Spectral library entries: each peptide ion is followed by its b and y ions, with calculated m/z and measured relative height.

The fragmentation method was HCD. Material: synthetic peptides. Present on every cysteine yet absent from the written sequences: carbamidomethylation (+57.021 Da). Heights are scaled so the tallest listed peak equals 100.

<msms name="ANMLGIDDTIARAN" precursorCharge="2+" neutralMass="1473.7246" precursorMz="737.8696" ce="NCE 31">
<productMz>186.087 317.128 360.199 430.212 431.236 487.233 544.320 579.809 600.317 645.368 760.395 875.422 988.506 1045.527 1158.611 1289.652</productMz>
<intensity>57 51 7 5 14 9 6 3 2 14 19 56 20 100 27 5</intensity>
<annotation>"b2+" "b3+" "y3+" "b4+" "y4+" "b5+" "y5+" "y11++" "b6+" "y6+" "y7+" "y8+" "y9+" "y10+" "y11+" "y12+"</annotation>
</msms>

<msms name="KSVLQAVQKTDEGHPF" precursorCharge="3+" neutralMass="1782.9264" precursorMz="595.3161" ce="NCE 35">
<productMz>166.086 216.134 263.139 278.676 314.195 315.203 400.198 428.287 457.219 465.719 556.345 586.262 627.382 678.831 701.289 726.451 735.373 761.405 802.337 828.423 854.509 930.432 1058.490 1157.559</productMz>
<intensity>7 4 100 2 2 6 3 5 5 2 6 6 14 2 4 5 3 3 9 2 4 7 4 2</intensity>
<annotation>"y1+" "b2+" "y2+" "b5++" "b6++" "b3+" "y3+" "b4+" "y4+" "y8++" "b5+" "y5+" "b6+" "y12++" "y6+" "b7+" "y13++" "b14++" "y7+" "y15++" "b8+" "y8+" "y9+" "y10+"</annotation>
</msms>

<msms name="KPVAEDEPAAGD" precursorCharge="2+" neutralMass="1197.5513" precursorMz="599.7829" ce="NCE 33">
<productMz>134.045 191.066 226.155 262.103 325.223 333.140 385.190 396.261 430.193 433.716 469.235 504.753 525.303 533.264 640.330 769.373 866.425 937.463 1008.500 1065.521</productMz>
<intensity>56 100 7 35 12 3 9 10 28 49 19 6 10 2 17 84 3 64 29 2</intensity>
<annotation>"y1+" "y2+" "b2+" "y3+" "b3+" "y4+" "b7++" "b4+" "y5+" "b8++" "b9++" "b10++" "b5+" "b11++" "b6+" "b7+" "b8+" "b9+" "b10+" "b11+"</annotation>
</msms>

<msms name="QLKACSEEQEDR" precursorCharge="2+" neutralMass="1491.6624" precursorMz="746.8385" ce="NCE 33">
<productMz>175.119 242.150 290.146 370.245 419.188 441.282 526.701 547.247 601.313 626.267 676.290 682.809 805.332 892.364 946.430 1052.395 1123.432 1251.527 1318.558 1364.611</productMz>
<intensity>34 13 21 3 7 10 2 16 3 75 17 12 13 44 1 71 100 44 1 1</intensity>
<annotation>"y1+" "b2+" "y2+" "b3+" "y3+" "b4+" "y8++" "y4+" "b5+" "y10++" "y5+" "y11++" "y6+" "y7+" "b8+" "y8+" "y9+" "y10+" "b11+" "y11+"</annotation>
</msms>

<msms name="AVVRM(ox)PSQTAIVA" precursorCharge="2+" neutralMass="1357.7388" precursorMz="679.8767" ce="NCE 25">
<productMz>171.113 189.123 270.181 302.207 426.282 443.234 493.758 529.277 573.318 585.819 635.353 670.370 757.403 885.461 986.509 1057.546 1170.630</productMz>
<intensity>2 22 1 4 2 3 24 100 4 68 15 2 2 5 4 34 25</intensity>
<annotation>"b2+" "y2+" "b3+" "y3+" "b4+" "b8++" "b9++" "b10++" "b5+" "b11++" "b12++" "b6+" "b7+" "b8+" "b9+" "b10+" "b11+"</annotation>
</msms>

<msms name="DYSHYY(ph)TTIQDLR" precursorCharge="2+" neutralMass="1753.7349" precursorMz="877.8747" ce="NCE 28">
<productMz>175.119 288.203 403.230 503.188 531.289 666.252 695.314 738.830 745.420 820.361 846.468 1089.498 1252.561 1352.520 1467.546</productMz>
<intensity>18 100 7 25 9 19 93 48 7 29 21 40 70 7 37</intensity>
<annotation>"y1+" "y2+" "y3+" "b4+" "y4+" "b5+" "y10++" "y11++" "y6+" "y12++" "y7+" "y8+" "y9+" "b10+" "b11+"</annotation>
</msms>

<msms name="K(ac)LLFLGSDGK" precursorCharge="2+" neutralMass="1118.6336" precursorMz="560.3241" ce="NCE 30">
<productMz>147.113 204.134 284.197 319.161 362.187 397.281 406.193 463.215 544.349 576.299 657.433 723.367 836.451 916.514 949.535</productMz>
<intensity>8 26 61 6 1 26 7 38 11 47 6 100 82 11 76</intensity>
<annotation>"y1+" "y2+" "b2+" "y3+" "y7++" "b3+" "y4+" "y5+" "b4+" "y6+" "b5+" "y7+" "y8+" "b8+" "y9+"</annotation>
</msms>

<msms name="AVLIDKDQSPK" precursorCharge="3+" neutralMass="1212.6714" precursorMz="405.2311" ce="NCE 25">
<productMz>171.113 244.166 284.197 331.198 351.693 409.206 459.256 465.748 522.290 571.824 574.283 702.378 817.405 930.489</productMz>
<intensity>21 6 2 2 5 18 6 34 100 6 6 6 30 3</intensity>
<annotation>"b2+" "y2+" "b3+" "y3+" "y6++" "y7++" "y4+" "y8++" "y9++" "y10++" "y5+" "y6+" "y7+" "y8+"</annotation>
</msms>